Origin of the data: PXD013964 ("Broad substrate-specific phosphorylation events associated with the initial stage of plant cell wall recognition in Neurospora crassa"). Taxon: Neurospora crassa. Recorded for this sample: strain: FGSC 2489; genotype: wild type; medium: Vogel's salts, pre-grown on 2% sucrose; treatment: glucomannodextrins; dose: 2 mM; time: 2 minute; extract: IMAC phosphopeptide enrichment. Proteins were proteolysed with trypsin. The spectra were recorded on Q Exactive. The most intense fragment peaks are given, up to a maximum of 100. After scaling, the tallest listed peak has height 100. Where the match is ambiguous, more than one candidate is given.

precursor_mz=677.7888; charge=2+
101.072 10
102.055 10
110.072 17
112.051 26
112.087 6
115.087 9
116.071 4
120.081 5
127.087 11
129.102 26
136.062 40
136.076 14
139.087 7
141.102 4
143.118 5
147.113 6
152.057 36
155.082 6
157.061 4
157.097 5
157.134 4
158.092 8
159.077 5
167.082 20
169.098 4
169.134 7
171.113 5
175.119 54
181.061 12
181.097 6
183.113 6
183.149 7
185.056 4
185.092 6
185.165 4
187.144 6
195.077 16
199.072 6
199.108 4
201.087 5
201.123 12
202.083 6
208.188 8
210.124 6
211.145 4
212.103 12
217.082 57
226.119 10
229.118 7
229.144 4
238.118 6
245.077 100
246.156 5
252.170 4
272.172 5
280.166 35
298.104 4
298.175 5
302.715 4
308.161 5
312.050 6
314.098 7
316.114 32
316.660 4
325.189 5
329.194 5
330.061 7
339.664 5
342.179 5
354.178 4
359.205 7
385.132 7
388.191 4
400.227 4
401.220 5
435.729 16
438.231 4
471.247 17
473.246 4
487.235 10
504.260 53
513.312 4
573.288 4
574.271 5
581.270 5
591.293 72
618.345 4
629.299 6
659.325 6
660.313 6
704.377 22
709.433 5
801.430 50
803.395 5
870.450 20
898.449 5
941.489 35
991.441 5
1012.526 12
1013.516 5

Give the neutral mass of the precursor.
The m/z less the proton mass (1.00728), all multiplied by 2, is 1353.563 Da.

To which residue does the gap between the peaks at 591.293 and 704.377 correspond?
The distance between the peaks is 113.084, which fits the residue mass of leucine or isoleucine (L/I), 113.084.

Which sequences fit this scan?
DEAAS[+79.9663]PLSPTMR - confident

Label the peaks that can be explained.
- 102.055: imm(E)
- 112.087: imm(R-NH3)
- 157.097: internal SP-CO
- 158.092: y1-NH3
- 167.082: internal SP-H2O
- 171.113: internal PT-CO
- 175.119: y1
- 181.097: internal PT-H2O
- 183.113: internal LS-H2O
- 183.149: internal PL-CO
- 185.092: internal SP
- 199.108: internal PT
- 201.087: internal EA
- 201.123: internal LS
- 211.145: internal PL
- 217.082: a2
- 245.077: b2
- 280.166: internal PLS-H2O
- 298.104: b3-H2O
- 298.175: internal PLS
- 316.114: b3
- 401.220: y7 2+
- 435.729: y8-H3PO4 2+
- 471.247: y9-H3PO4 2+
- 487.235: y4-NH3
- 504.260: y4
- 573.288: y5-H2O
- 574.271: y5-NH3
- 591.293: y5
- 704.377: y6
- 801.430: y7
- 870.450: y8-H3PO4
- 941.489: y9-H3PO4
- 1012.526: y10-H3PO4

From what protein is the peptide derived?
M protein, serotype 2.1 (NCU08962, Q7S7F2), residues 542 to 553.